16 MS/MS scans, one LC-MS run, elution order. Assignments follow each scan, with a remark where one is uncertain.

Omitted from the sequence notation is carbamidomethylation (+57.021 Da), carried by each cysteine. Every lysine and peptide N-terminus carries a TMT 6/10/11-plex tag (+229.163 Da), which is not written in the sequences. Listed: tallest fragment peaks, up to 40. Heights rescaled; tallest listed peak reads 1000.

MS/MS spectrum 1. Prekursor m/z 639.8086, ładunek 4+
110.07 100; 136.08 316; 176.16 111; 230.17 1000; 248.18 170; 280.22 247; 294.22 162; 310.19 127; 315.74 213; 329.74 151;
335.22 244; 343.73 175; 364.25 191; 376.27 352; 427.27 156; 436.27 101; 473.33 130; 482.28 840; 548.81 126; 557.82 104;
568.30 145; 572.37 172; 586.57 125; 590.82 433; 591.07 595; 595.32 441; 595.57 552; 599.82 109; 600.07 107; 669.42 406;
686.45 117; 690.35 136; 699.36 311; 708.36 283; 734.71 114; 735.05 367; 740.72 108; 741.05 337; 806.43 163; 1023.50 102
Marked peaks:
cleaved tag: 230.17
y4-17: 669.42
y1: 376.27
imm Y: 136.08
b10-98^2: 708.36
y4-17^2: 335.22
b3-98^2: 364.25
y4^2: 343.73
y3-17: 572.37
b1^2: 294.22
b2^2: 329.74
y4: 686.45
b7-98^2: 557.82
b5-98^2: 436.27
Proposed peptide: KAS[Phospho]GSENEGDY[Phospho]NPGRK
Match probability: 75%
Alternative assignments: KAS[Phospho]GS[Phospho]ENEGDYNPGRK [15%]; KASGS[Phospho]ENEGDY[Phospho]NPGRK [10%]
Same sequence; the site is what is uncertain.
Organism: Homo sapiens

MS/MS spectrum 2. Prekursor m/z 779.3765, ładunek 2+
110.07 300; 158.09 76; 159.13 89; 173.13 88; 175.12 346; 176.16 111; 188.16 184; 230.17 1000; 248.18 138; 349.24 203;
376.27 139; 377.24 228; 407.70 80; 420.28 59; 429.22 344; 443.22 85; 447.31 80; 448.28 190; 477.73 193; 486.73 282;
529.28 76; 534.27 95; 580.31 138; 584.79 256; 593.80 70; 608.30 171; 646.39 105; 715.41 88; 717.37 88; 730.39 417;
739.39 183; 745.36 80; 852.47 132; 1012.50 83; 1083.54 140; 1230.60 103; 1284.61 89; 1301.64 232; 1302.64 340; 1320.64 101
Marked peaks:
cleaved tag: 230.17
precursor-98^2: 730.39
y1: 175.12
imm H: 110.07
b7-98^2: 486.73
b1: 377.24
a1: 349.24
b2: 448.28
b3: 608.30
y10-98: 1083.54
a3: 580.31
y8-98: 852.47
y6: 646.39
y7-98: 715.41
a4: 717.37
b6-98^2: 443.22
y9-98: 1012.50
b5-98^2: 407.70
b4: 745.36
y1-17: 158.09
b9-98^2: 593.80
a2: 420.28
Proposed peptide: FACHS[Phospho]ASLTVR
Match probability: 99%
Elemental formula: C61[13C]4H106N18[15N]O21PS; Calculated monoisotopic mass: 1556.7374 Da; Share of listed intensity explained: 61%; Backbone bonds with an ion: 6 of 10; Organism: Homo sapiens

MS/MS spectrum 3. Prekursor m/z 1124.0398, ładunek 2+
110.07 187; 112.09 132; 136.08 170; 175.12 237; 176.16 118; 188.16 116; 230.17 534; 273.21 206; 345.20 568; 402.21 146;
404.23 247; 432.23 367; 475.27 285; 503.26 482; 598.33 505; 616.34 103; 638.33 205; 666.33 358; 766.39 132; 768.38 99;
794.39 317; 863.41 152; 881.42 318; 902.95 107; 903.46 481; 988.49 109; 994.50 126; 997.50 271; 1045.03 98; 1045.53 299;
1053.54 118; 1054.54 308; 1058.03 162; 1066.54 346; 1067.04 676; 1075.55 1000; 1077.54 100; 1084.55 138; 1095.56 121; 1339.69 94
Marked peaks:
b1: 345.20
cleaved tag: 230.17
y6-98: 598.33
b3: 503.26
b2: 432.23
b4: 666.33
b6: 881.42
b5: 794.39
a3: 475.27
a2: 404.23
y1: 175.12
a4: 638.33
imm H: 110.07
imm Y: 136.08
b6-18: 863.41
y4-98: 402.21
a5: 766.39
imm R-17: 112.09
b7: 994.50
b8: 1095.56
y16-98^2: 902.95
b8-18: 1077.54
Proposed peptide: DSAYQSITHYRPVSAS[Phospho]R
Match probability: 55%
Alternative assignments: DSAYQSITHYRPVS[Phospho]ASR [40%]
Same sequence; the site is what is uncertain.
Organism: Homo sapiens

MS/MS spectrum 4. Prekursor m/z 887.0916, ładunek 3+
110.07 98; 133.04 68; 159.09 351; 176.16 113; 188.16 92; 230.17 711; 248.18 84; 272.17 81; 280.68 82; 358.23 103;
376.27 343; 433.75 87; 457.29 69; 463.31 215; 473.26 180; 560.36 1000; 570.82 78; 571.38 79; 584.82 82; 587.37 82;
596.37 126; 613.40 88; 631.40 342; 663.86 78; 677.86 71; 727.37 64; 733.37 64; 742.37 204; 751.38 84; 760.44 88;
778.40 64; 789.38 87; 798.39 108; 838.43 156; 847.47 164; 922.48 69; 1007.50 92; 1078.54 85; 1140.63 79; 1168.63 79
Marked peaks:
y3: 560.36
cleaved tag: 230.17
imm W: 159.09
y1: 376.27
y4: 631.40
y2: 463.31
b13-98^2: 742.37
y6: 847.47
b4-17: 596.37
b2: 358.23
y7: 1007.50
y5: 760.44
b4: 613.40
b7-98^2: 433.75
y8: 1078.54
b11-98^2: 584.82
y3^2: 280.68
y3-17^2: 272.17
b11-98: 1168.63
b12-98^2: 677.86
b3: 457.29
imm C(cam): 133.04
Proposed peptide: AGVRPSS[Phospho]SGSAWEACSEAPSK
Match probability: 50%
Alternative assignments: AGVRPS[Phospho]SSGSAWEACSEAPSK [35%]
Same sequence; the site is what is uncertain.
Organism: Homo sapiens

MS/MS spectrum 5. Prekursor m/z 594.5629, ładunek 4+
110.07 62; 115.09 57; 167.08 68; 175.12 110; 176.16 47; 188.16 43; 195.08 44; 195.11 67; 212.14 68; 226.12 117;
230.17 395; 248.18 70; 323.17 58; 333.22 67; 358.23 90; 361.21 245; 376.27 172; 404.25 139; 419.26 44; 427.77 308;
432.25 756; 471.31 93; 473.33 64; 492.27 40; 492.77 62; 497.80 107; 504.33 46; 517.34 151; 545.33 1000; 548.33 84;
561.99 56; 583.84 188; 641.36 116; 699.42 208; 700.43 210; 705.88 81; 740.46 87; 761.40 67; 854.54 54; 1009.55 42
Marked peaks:
b3: 545.33
b2: 432.25
cleaved tag: 230.17
y5^2: 427.77
b1: 361.21
y9-98^2: 583.84
y1: 376.27
a3: 517.34
a2: 404.25
PQ internal: 226.12
y10-98^2: 641.36
y7-98^2: 497.80
y4-17: 740.46
y8-98^2: 548.33
y11-98^2: 705.88
a1: 333.22
PP internal: 195.11
PPQ internal: 323.17
y5: 854.54
y2: 504.33
y5-17^2: 419.26
Proposed peptide: MALPPQEDATAS[Phospho]PPRQK
Match probability: 95%
Elemental formula: C94[13C]8H170N25[15N]2O33PS; Calculated monoisotopic mass: 2374.2122 Da; Share of listed intensity explained: 74%; Backbone bonds with an ion: 6 of 16; Organism: Homo sapiens

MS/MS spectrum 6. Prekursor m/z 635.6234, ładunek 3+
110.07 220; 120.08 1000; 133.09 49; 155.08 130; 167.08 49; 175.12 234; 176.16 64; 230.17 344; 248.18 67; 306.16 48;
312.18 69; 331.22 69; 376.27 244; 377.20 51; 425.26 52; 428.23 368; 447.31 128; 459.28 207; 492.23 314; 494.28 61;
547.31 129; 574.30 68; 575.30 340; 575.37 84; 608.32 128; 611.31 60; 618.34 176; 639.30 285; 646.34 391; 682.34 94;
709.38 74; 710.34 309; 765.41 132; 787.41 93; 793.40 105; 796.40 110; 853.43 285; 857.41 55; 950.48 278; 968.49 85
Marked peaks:
imm F: 120.08
b4-64: 646.34
b2-64: 428.23
cleaved tag: 230.17
b3-64: 575.30
b2: 492.23
b4: 710.34
b3: 639.30
y8-98: 853.43
y9-98: 950.48
y1: 175.12
imm H: 110.07
PG internal: 155.08
y5-98: 608.32
y7-98: 796.40
b5-64: 793.40
a4: 682.34
y6-98: 709.38
y2: 312.18
y4-98: 494.28
a3: 611.31
b5: 857.41
y3: 425.26
b1: 377.20
Proposed peptide: M[Oxidation]DFAFPGSTNS[Phospho]LHR
Match probability: 99%
Elemental formula: C77[13C]4H123N21[15N]O27PS; Calculated monoisotopic mass: 1903.8491 Da; Share of listed intensity explained: 76%; Backbone bonds with an ion: 8 of 13; Organism: Homo sapiens

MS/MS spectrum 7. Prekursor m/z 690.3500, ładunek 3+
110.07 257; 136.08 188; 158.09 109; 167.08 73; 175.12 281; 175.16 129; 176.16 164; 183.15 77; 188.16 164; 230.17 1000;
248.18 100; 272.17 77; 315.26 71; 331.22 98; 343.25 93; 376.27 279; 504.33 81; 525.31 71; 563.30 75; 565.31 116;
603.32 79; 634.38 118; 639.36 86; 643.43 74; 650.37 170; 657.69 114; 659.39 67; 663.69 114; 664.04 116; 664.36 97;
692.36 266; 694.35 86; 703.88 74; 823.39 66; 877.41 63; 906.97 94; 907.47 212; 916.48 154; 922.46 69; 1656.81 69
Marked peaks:
cleaved tag: 230.17
y1: 175.12
imm Y: 136.08
y4: 565.31
precursor-98^3: 657.69
y1-17: 158.09
b1: 331.22
y5: 694.35
b7-98^2: 639.36
b3-98: 563.30
b8-98^2: 703.88
b5-98^2: 525.31
y7: 922.46
y6: 823.39
Proposed peptide: TYS[Phospho]EKVEEYNLR
Match probability: 95%
Elemental formula: C83[13C]8H144N19[15N]2O31P; Calculated monoisotopic mass: 2068.0284 Da; Share of listed intensity explained: 43%; Backbone bonds with an ion: 6 of 11; Organism: Homo sapiens

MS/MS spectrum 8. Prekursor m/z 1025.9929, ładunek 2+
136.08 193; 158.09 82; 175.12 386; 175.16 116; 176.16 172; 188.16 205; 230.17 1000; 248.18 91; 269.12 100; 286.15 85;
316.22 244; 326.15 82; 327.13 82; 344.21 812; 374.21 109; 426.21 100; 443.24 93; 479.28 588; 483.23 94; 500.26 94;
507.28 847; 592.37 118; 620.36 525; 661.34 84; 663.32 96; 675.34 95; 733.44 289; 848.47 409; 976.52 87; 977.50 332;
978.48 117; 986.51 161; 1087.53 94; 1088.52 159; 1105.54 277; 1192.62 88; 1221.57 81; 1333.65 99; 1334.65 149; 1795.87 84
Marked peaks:
cleaved tag: 230.17
b2: 507.28
b1: 344.21
a2: 479.28
b3: 620.36
b5: 848.47
y1: 175.12
b4: 733.44
y10-98: 1105.54
a1: 316.22
imm Y: 136.08
y12-98 isotope: 1334.65
a3: 592.37
y3: 374.21
y12-98: 1333.65
y6-98: 663.32
y5-98: 500.26
y4-98: 443.24
b6: 976.52
y2-17: 286.15
y1-17: 158.09
Proposed peptide: NYILDQTNVYGS[Phospho]AQR
Match probability: 99%
Elemental formula: C83[13C]4H137N23[15N]O31P; Calculated monoisotopic mass: 2049.9724 Da; Share of listed intensity explained: 74%; Backbone bonds with an ion: 8 of 14; Organism: Homo sapiens

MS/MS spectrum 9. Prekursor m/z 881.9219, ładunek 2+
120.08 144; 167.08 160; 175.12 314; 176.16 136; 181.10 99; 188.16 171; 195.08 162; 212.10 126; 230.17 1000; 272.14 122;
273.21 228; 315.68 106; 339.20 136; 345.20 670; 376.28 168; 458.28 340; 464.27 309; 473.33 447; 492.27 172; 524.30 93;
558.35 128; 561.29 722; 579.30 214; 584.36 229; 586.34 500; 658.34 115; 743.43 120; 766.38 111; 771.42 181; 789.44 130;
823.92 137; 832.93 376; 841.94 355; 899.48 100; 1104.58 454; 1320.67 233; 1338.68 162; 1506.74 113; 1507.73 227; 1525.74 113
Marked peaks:
cleaved tag: 230.17
b3-98: 561.29
b1: 345.20
y9: 1104.58
precursor-98^2: 832.93
y1: 175.12
a2: 464.27
y11-98: 1320.67
b5-98: 771.42
b2: 492.27
imm F: 120.08
PLQ internal: 339.20
y2-17: 272.14
b4-98: 658.34
y6: 766.38
b6-98: 899.48
Proposed peptide: DFS[Phospho]PLQTQTFNR
Match probability: 99%
Elemental formula: C72[13C]4H117N19[15N]O26P; Calculated monoisotopic mass: 1761.8290 Da; Share of listed intensity explained: 53%; Backbone bonds with an ion: 5 of 11; Organism: Homo sapiens

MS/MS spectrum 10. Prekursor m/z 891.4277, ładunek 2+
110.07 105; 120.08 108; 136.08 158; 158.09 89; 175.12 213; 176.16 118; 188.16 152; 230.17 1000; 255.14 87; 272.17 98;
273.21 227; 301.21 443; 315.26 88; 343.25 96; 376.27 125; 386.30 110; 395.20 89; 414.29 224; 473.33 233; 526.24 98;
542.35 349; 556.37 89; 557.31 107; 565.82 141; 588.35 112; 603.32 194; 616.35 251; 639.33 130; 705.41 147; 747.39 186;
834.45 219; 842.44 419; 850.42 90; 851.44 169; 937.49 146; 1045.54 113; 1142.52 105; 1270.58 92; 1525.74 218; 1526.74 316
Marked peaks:
cleaved tag: 230.17
b1: 301.21
precursor-98^2: 842.44
b3: 542.35
a1: 273.21
b2: 414.29
b5: 834.45
y1: 175.12
imm Y: 136.08
b4: 705.41
y5: 639.33
b7-98: 1045.54
a2: 386.30
y9-98: 1142.52
y4: 526.24
y10-98: 1270.58
y7-98: 850.42
y3: 395.20
y1-17: 158.09
Proposed peptide: ALQYEQT[Phospho]LMYGR
Match probability: 99%
Elemental formula: C73[13C]4H122N18[15N]O25PS; Calculated monoisotopic mass: 1780.8422 Da; Share of listed intensity explained: 58%; Backbone bonds with an ion: 9 of 11; Organism: Homo sapiens

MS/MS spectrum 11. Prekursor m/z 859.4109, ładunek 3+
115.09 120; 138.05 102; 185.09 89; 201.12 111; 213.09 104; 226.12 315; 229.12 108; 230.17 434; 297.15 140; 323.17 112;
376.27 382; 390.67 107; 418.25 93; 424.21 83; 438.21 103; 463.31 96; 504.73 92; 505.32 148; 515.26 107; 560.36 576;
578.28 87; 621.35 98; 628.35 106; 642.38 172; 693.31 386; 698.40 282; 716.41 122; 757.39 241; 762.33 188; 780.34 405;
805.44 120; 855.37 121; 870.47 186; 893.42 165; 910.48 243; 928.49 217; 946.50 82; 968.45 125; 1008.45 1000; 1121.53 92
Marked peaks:
b7: 1008.45
y3: 560.36
cleaved tag: 230.17
b5: 780.34
b4: 693.31
y1: 376.27
y7-98: 928.49
b5-18: 762.33
b6: 893.42
y5-98: 716.41
SL internal: 201.12
LD internal: 229.12
PD internal: 213.09
y2: 463.31
b2: 418.25
y7-18^2: 504.73
b8: 1121.53
PS internal: 185.09
b3: 578.28
Proposed peptide: TSCDSLDLSSAALPDSS[Phospho]PSK
Match probability: 75%
Alternative assignments: TSCDSLDLSSAALPDS[Phospho]SPSK [20%]
Same sequence; the site is what is uncertain.
Organism: Homo sapiens

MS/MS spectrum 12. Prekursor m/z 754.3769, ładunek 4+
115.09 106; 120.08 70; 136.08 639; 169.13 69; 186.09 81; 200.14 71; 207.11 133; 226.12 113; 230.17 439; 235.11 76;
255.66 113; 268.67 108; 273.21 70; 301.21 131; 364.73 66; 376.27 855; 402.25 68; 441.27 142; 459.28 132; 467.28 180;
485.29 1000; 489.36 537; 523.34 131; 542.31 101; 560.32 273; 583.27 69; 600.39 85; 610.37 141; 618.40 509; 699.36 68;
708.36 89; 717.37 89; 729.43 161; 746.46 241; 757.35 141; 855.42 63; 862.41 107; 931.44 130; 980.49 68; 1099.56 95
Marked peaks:
b3-98: 485.29
y1: 376.27
imm Y: 136.08
y2: 489.36
y3: 618.40
cleaved tag: 230.17
y4: 746.46
y4-17: 729.43
b12-98^2: 757.35
YA-28 internal: 207.11
b1: 301.21
y3-18: 600.39
QG internal: 186.09
YA internal: 235.11
a1: 273.21
b3: 583.27
b2: 402.25
y4-18^2: 364.73
b14-98^2: 855.42
Proposed peptide: ATT[Phospho]PPNQGRPDS[Phospho]PVYANLQELK
Match probability: 85%
Elemental formula: C120[13C]8H208N32[15N]2O45P2; Calculated monoisotopic mass: 3013.4717 Da; Share of listed intensity explained: 69%; Backbone bonds with an ion: 7 of 21; Organism: Homo sapiens

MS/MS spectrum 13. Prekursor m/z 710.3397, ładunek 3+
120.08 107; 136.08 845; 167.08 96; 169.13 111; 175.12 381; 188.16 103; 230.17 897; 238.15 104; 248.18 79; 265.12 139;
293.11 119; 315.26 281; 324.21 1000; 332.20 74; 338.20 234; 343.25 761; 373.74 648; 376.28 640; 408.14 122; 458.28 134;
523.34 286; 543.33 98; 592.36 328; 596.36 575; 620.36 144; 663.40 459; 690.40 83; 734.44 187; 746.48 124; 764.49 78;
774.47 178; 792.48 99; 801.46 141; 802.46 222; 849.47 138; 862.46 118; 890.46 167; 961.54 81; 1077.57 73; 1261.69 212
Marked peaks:
cleaved tag: 230.17
imm Y: 136.08
b1: 343.25
y1: 376.28
b4-98: 596.36
y4-98: 663.40
y3-98: 592.36
y2: 523.34
a1: 315.26
y5-98: 734.44
b6: 890.46
YE-28 internal: 265.12
y6-98: 849.47
YED internal: 408.14
YE internal: 293.11
a6: 862.46
imm F: 120.08
b6-98: 792.48
y4-98^2: 332.20
Proposed peptide: LPSS[Phospho]PVYEDAAS[Phospho]FK
Match probability: 85%
Alternative assignments: LPS[Phospho]SPVYEDAAS[Phospho]FK [10%]
Same sequence; the site is what is uncertain.
Elemental formula: C85[13C]8H145N17[15N]2O33P2; Calculated monoisotopic mass: 2127.9937 Da; Share of listed intensity explained: 59%; Backbone bonds with an ion: 4 of 13; Organism: Homo sapiens

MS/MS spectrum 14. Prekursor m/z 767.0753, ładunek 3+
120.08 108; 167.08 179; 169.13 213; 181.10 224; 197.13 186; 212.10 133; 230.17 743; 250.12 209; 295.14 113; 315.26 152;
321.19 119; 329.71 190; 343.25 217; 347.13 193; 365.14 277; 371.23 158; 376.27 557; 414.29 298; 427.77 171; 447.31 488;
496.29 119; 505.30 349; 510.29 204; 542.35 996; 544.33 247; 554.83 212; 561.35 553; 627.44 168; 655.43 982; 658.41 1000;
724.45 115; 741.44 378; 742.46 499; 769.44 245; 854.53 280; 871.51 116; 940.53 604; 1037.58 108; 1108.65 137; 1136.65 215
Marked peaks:
y4: 658.41
b3: 542.35
b4: 655.43
cleaved tag: 230.17
b7-98: 940.53
y1: 376.27
y3: 561.35
b5: 742.46
y2: 447.31
y5-98: 741.44
b2: 414.29
y6-98: 854.53
y3-17: 544.33
b1: 343.25
b9-98: 1136.65
PV-28 internal: 169.13
y4^2: 329.71
PV internal: 197.13
y6-98^2: 427.77
a4: 627.44
y5-98^2: 371.23
a1: 315.26
PN internal: 212.10
y4-17^2: 321.19
b6: 871.51
b5-18: 724.45
b8-98: 1037.58
Proposed peptide: IAQLSES[Phospho]PVILT[Phospho]PNAK
Match probability: 99%
Elemental formula: C91[13C]8H171N21[15N]2O34P2; Calculated monoisotopic mass: 2298.2043 Da; Share of listed intensity explained: 79%; Backbone bonds with an ion: 10 of 15; Organism: Homo sapiens

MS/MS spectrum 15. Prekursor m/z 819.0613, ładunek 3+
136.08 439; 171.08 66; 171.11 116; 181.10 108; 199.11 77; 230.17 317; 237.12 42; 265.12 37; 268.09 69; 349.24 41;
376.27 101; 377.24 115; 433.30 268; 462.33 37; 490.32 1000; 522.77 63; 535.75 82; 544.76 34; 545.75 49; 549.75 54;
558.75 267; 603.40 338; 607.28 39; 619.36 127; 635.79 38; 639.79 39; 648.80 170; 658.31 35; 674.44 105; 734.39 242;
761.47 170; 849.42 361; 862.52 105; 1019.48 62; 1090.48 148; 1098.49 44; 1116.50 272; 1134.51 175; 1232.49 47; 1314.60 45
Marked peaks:
b2: 490.32
imm Y: 136.08
b5: 849.42
y4: 603.40
cleaved tag: 230.17
y2: 433.30
b4: 734.39
b8-98: 1134.51
y6: 761.47
b3: 619.36
LG internal: 171.11
b1: 377.24
PT-18 internal: 181.10
y7: 862.52
y5: 674.44
y1: 376.27
PT internal: 199.11
b7-98: 1019.48
b8: 1232.49
TY-28 internal: 237.12
a1: 349.24
TY internal: 265.12
a2: 462.33
Proposed peptide: FLEDDTS[Phospho]DPTYTSALGGK
Match probability: 70%
Alternative assignments: FLEDDT[Phospho]SDPTYTSALGGK [25%]
Same sequence; the site is what is uncertain.
Organism: Homo sapiens

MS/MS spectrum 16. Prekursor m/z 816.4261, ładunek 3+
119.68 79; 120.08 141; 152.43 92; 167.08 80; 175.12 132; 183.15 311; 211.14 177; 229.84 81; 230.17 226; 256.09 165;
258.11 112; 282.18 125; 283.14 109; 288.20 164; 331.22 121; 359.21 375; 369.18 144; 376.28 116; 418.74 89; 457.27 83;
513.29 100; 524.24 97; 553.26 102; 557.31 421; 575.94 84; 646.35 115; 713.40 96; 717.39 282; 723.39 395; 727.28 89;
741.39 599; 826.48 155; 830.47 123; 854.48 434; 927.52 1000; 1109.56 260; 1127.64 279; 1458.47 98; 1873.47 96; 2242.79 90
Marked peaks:
y8: 927.52
b5: 741.39
b6: 854.48
b3: 557.31
b5-18: 723.39
b1: 359.21
LP-28 internal: 183.15
y6: 717.39
y10: 1127.64
b9-98: 1109.56
cleaved tag: 230.17
LP internal: 211.14
y2: 288.20
a6: 826.48
y1: 175.12
PIA internal: 282.18
y7: 830.47
a1: 331.22
y5: 646.35
QE internal: 258.11
a5: 713.40
Proposed peptide: EPTPSIAS[Phospho]DISLPIATQELR
Match probability: 98%
Elemental formula: C101[13C]4H177N25[15N]O38P; Calculated monoisotopic mass: 2446.2559 Da; Share of listed intensity explained: 75%; Backbone bonds with an ion: 11 of 19; Organism: Homo sapiens

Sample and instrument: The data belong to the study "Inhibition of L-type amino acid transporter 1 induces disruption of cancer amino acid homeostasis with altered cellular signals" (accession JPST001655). Source species: Homo sapiens. Experimental condition: material: biliary tract cancer cells; strain: KKU-213; time: 30 min; extract: Fe(III)-IMAC phosphopeptide enrichment. Digest: trypsin. The data come from Q Exactive.